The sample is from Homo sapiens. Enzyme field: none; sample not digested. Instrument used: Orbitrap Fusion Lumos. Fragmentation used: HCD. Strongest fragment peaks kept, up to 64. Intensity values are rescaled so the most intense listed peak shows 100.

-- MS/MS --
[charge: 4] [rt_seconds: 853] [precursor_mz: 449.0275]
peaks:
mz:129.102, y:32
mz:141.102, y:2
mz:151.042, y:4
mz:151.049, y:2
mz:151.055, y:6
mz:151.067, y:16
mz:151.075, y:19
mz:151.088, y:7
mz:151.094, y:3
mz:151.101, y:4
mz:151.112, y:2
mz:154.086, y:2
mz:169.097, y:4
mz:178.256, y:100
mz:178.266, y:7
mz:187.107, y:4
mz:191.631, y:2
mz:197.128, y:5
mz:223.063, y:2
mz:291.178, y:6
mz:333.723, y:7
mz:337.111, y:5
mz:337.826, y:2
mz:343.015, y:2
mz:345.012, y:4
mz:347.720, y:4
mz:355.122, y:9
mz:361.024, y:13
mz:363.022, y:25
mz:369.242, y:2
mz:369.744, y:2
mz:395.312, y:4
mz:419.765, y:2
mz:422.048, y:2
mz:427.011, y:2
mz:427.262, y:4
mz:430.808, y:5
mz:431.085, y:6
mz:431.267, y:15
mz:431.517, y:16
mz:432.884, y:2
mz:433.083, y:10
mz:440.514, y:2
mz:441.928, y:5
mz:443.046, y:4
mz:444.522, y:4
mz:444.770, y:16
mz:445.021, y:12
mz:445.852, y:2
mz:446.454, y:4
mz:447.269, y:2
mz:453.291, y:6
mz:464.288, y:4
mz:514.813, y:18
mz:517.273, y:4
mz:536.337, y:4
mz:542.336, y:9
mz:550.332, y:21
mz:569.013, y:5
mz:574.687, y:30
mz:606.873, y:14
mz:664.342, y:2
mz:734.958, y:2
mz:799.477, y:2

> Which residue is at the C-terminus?
Residue: alanine (A).

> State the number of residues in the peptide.
17 residues long.

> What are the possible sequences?
APRKQLATKVARKSAPA (confidence 0.99)

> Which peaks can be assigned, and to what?
187.107	y2
799.477	y8
464.288	y9++
514.813	y10++
550.332	y11++
606.873	y12++
542.336	y15+++
574.687	y16+++
431.267	y16++++
169.097	b2
453.291	b4
291.178	b5++
347.720	b6++
536.337	b15+++
151.088	b2-H2O
141.102	a2
444.522	precursor-H2O++++
444.770	precursor-NH3++++
431.517	y16++++ 13C
445.021	precursor-NH3++++ 13C